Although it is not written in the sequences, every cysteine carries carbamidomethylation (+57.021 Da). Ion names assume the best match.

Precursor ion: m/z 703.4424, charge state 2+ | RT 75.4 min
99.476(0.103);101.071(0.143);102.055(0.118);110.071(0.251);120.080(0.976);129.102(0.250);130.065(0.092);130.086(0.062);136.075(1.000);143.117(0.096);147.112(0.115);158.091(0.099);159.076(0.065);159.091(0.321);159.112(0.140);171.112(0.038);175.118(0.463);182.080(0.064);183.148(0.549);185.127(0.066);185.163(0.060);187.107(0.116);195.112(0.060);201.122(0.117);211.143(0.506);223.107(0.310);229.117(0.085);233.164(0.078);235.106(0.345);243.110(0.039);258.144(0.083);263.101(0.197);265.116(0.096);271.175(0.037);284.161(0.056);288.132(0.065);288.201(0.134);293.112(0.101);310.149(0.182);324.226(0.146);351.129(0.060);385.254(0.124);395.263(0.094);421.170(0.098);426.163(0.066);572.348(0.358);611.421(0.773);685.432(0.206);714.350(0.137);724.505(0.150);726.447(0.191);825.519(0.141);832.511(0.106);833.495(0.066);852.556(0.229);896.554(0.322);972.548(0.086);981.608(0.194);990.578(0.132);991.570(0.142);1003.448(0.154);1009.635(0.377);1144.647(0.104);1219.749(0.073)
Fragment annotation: y1-17 at 158.091; a2 at 159.112; y1 at 175.118; b2 at 187.107; y2-17 at 271.175; b3 at 284.161; y2 at 288.201; int(PII) at 324.226; y3 at 385.254; int(PIIA) at 395.263; y5 at 611.421; y6 at 726.447; y7 at 825.519; y8 at 896.554; y9 at 1009.635
Suggested sequence: SVPIIAVDILPIR
Certainty: 0.99
Competing matches: nothing close
Theoretical neutral mass: 1404.8704 Da | Intensity explained: 26% | Backbone bonds with an ion: 10 of 12 | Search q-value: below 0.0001 | From protein: Ribosomal RNA methyltransferase FtsJ domain-containing protein (PTTT1_LOCUS29848, A0A8J9T8D5) | Precursor neutral mass: 1404.870 Da | Order taken from the database: S1-V2
Another precursor seems to contribute: TAHFSGISSDIGTFLGQVLR, 3+, precursor 702.70. Ions: b3 at 310.149; y5 at 572.348; y6 at 685.432; b7 at 714.350; b10 at 1003.448

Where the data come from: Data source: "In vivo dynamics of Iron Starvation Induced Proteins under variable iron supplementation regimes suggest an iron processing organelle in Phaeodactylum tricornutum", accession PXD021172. This one is from Phaeodactylum tricornutum. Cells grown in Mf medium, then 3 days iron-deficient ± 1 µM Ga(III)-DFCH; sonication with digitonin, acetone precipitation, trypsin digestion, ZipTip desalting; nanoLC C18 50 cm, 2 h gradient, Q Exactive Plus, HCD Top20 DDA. Conditions of this sample: material: cells. The digest was prepared with trypsin. Analysis was carried out on Q Exactive Plus.